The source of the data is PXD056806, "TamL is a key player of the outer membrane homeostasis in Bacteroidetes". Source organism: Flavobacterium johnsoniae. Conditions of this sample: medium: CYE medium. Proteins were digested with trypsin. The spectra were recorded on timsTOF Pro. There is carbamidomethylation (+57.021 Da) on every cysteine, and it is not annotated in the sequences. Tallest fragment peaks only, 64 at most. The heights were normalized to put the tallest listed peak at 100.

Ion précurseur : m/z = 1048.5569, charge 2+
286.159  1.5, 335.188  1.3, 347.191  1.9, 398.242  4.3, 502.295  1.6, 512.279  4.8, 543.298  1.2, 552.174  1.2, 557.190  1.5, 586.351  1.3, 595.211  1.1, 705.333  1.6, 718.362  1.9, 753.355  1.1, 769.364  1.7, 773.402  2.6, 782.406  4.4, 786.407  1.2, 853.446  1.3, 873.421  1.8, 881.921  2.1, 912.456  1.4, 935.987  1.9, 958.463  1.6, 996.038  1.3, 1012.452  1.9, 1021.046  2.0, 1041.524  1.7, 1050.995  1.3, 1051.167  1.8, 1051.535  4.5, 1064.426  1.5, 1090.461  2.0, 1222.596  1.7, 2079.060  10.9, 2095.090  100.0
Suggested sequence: NLGINPYPANLFPVNHTSK (prob. 0.60)
Labelled peaks: 512.279 b5+, 782.406 y7+, 398.242 b4+, 912.456 y8-NH3+, 335.188 y3+